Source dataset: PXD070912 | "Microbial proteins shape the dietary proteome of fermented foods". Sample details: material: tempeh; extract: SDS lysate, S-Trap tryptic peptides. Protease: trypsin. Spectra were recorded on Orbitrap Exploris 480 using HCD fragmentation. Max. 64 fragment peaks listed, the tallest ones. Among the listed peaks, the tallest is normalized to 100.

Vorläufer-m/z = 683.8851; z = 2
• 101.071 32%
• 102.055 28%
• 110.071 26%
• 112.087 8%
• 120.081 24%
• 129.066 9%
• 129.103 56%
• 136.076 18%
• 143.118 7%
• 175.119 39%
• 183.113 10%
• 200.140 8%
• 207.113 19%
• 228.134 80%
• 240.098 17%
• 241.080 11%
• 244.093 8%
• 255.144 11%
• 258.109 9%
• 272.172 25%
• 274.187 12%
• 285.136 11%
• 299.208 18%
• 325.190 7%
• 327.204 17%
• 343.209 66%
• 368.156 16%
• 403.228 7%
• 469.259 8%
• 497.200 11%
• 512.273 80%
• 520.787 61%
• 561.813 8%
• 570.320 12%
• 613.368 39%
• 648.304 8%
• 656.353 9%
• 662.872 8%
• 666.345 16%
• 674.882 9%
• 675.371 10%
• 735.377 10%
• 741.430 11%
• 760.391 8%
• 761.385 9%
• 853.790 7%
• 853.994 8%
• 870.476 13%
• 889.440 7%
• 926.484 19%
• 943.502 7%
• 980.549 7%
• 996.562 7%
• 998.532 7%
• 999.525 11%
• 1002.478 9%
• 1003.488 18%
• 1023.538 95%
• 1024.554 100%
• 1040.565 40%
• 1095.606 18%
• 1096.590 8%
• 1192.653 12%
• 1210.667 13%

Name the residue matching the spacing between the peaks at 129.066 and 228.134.
The observed gap, 99.068, agrees with the residue mass of valine (V), 99.068.

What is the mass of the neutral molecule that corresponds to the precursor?
M = (m/z − 1.00728) × 2 = 1365.756 Da.

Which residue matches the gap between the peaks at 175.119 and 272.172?
Gap of 97.053 observed, consistent with residue mass 97.053 for proline (P).

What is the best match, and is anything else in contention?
{"AGVVPPARFEAPR": 0.99}

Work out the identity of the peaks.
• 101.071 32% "a2"
• 102.055 28% "imm. E"
• 110.071 26% "unassigned"
• 112.087 8% "imm. R-NH3"
• 120.081 24% "imm. F"
• 129.066 9% "b2"
• 129.103 56% "unassigned"
• 136.076 18% "unassigned"
• 143.118 7% "unassigned"
• 175.119 39% "y1"
• 183.113 10% "unassigned"
• 200.140 8% "a3"
• 207.113 19% "unassigned"
• 228.134 80% "b3"
• 240.098 17% "unassigned"
• 241.080 11% "unassigned"
• 244.093 8% "unassigned"
• 255.144 11% "y2-NH3"
• 258.109 9% "unassigned"
• 272.172 25% "y2"
• 274.187 12% "unassigned"
• 285.136 11% "unassigned"
• 299.208 18% "a4"
• 325.190 7% "unassigned"
• 327.204 17% "b4"
• 343.209 66% "y3"
• 368.156 16% "unassigned"
• 403.228 7% "unassigned"
• 469.259 8% "unassigned"
• 497.200 11% "unassigned"
• 512.273 80% "y9-NH3++"
• 520.787 61% "y9++"
• 561.813 8% "y10-NH3++"
• 570.320 12% "y10++"
• 613.368 39% "unassigned"
• 648.304 8% "unassigned"
• 656.353 9% "unassigned"
• 662.872 8% "unassigned"
• 666.345 16% "unassigned"
• 674.882 9% "precursor-H2O++"
• 675.371 10% "precursor-NH3++"
• 735.377 10% "unassigned"
• 741.430 11% "unassigned"
• 760.391 8% "unassigned"
• 761.385 9% "unassigned"
• 853.790 7% "unassigned"
• 853.994 8% "unassigned"
• 870.476 13% "unassigned"
• 889.440 7% "unassigned"
• 926.484 19% "y8-NH3"
• 943.502 7% "unassigned"
• 980.549 7% "unassigned"
• 996.562 7% "a10"
• 998.532 7% "unassigned"
• 999.525 11% "unassigned"
• 1002.478 9% "unassigned"
• 1003.488 18% "unassigned"
• 1023.538 95% "y9-NH3"
• 1024.554 100% "b10"
• 1040.565 40% "y9"
• 1095.606 18% "unassigned"
• 1096.590 8% "unassigned"
• 1192.653 12% "b12"
• 1210.667 13% "unassigned"

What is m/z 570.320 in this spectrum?
m/z 570.320 is due to y10++, that is, the last 10 residues (VPPARFEAPR), charge 2+.

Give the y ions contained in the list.
y1, y2, y3, y9 and y10.

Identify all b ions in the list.
b2, b3, b4, b10 and b12.